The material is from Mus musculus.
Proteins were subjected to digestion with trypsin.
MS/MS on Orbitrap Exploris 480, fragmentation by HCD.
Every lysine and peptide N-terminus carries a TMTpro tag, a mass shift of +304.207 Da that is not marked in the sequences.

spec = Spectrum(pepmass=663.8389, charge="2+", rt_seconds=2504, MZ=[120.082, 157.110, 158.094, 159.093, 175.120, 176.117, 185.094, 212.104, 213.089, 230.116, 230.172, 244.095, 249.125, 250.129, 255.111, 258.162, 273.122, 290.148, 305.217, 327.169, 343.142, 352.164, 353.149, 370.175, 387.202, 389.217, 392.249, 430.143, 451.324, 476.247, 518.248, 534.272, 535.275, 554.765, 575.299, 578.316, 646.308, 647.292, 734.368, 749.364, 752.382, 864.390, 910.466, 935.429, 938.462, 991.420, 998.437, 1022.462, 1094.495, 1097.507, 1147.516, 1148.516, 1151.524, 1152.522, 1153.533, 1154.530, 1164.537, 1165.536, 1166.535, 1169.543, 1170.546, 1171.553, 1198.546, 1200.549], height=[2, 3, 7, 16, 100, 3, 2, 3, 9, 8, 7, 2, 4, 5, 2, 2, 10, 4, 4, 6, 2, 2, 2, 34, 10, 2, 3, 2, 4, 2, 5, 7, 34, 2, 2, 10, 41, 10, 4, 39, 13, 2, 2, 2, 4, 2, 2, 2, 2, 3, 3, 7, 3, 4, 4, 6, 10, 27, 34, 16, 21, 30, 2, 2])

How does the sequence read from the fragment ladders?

The precursor at m/z 663.8389 with charge 2+ has a neutral mass of 1325.663 Da.

The y series goes from the C-terminus, and its starting value is water plus a proton (19.018):
y1 175.120: +156.102 = R
y2 290.148: +115.028 = D
y3 389.217: +99.069 = V
y4 575.299: +186.082 = W
y6 749.364: +174.065 = a gap that fits A + C, or S + S (order open)
y7 864.390: +115.026 = D
y8 935.429: +71.039 = A
What remains between the final y ion and the whole peptide (MH+)? 391.24 = S with the terminal +304.21

The b series goes from the N-terminus, and its starting value is a proton (1.007):
b1 392.249: +391.242 = S with the terminal +304.21
b ion 578.316: +186.067 = a gap that fits W, or A + D, or E + G (order open)
b ion 752.382: +174.066 = a gap that fits A + C, or S + S (order open)
b ion 938.462: +186.080 = W
Going from the last b ion to the whole peptide (MH+ minus water): 370.20 = residues not identified by this step

Putting the steps together: SAD(174.066 Da)WVDR. This is not a full sequence.

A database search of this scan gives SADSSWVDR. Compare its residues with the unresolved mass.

The gap of 174.066 is SS, calculated 174.064.
Peptide mass: 1325.654 Da (calculated).

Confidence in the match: 0.99
Peak annotations: y1 = 175.120 | y2 = 290.148 | y3 = 389.217 | y4 = 575.299 | y6 = 749.364 | y7 = 864.390 | y8 = 935.429 | b1 = 392.249 | b3 = 578.316 | b5 = 752.382 | b6 = 938.462 | y1-H2O = 157.110 | y1-NH3 = 158.094 | y2-NH3 = 273.122 | b5-H2O = 734.368 | a6 = 910.466 | imm W = 159.093 | intact tag = 305.217